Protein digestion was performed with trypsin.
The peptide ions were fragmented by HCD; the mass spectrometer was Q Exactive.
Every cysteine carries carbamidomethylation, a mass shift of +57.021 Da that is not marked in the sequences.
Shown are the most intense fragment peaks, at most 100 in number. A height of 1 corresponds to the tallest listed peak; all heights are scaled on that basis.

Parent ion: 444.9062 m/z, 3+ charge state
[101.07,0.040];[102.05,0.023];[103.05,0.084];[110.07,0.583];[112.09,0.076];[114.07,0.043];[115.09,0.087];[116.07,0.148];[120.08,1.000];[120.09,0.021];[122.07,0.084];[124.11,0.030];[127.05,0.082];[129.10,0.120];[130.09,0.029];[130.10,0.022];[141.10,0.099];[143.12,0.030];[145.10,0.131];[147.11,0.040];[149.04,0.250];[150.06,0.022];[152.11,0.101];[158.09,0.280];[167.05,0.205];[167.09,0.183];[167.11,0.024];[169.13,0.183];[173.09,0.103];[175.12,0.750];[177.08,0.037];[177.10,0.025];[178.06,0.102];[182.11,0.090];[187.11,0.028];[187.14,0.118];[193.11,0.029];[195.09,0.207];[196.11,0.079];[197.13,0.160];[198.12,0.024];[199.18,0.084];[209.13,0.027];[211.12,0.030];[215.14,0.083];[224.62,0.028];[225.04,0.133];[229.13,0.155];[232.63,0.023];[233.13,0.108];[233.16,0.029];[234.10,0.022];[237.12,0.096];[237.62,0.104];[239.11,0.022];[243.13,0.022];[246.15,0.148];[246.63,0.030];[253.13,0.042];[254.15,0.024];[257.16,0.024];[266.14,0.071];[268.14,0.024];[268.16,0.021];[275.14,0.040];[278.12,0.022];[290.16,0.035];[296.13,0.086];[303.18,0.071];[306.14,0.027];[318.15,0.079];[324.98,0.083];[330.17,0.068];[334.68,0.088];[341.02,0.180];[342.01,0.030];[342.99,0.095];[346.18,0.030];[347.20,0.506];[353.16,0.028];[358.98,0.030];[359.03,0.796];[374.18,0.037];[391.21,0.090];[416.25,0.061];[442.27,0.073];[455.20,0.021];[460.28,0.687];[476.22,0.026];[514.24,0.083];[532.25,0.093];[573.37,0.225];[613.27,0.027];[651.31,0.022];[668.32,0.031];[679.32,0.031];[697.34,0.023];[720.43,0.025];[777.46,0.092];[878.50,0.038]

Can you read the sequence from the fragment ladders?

The neutral mass is 1331.697 Da for the 3+ precursor at m/z 444.9062.

Stepping through the y ions from the C-terminus, beginning from water plus a proton (19.018):
y1 175.12: +156.10 = R
y2 246.15: +71.03 = A
y3 347.20: +101.05 = T
y4 460.28: +113.08 = L/I
y5 573.37: +113.09 = L/I
y6 720.43: +147.06 = F
y7 777.46: +57.03 = G
y8 878.50: +101.04 = T
Difference between MH+ and the last y ion: 454.20 = a stretch that the mass alone does not identify

b ions, from the N-terminus, starting at a proton (1.007):
b? 455.20: +454.19 = a stretch that the mass alone does not identify
b? 613.27: +158.07 = a mass that would fit A + S, or G + T

Combined: [454.19]TGFLLTAR. These steps give only the mass of each gap. L is written for L/I.

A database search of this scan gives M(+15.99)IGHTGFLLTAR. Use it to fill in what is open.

- M(+15.99)IGH: calculated 454.200, observed 454.19
Total: 1331.702 Da calculated, 1331.697 Da from the precursor.

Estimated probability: 0.99
Peak labels: immonium F at 120.08 | y1 at 175.12 | y4 at 460.28 | immonium H at 110.07 | y3 at 347.20 | y1-NH3 at 158.09 | y5 at 573.37 | internal GH at 195.09 | internal GH-CO at 167.09 | b2-CH4SO at 197.13 | y2-NH3 at 229.13 | y2 at 246.15 | internal TA-CO at 145.10 | internal LT-CO at 187.14 | a2 at 233.13 | internal TA at 173.09 | y7 at 777.46 | b4-CH4SO at 391.21 | internal GHT at 296.13 | internal LT at 215.14 | immonium R-NH3 at 112.09 | y4-H2O at 442.27 | y3-NH3 at 330.17 | y8 at 878.50 | internal HT-CO at 211.12 | internal GHTG at 353.16 | internal TGF at 306.14 | b6 at 613.27 | y6 at 720.43 | b3-CH4SO at 254.15 | internal GHT-H2O at 278.12 | internal HT at 239.11 | b4 at 455.20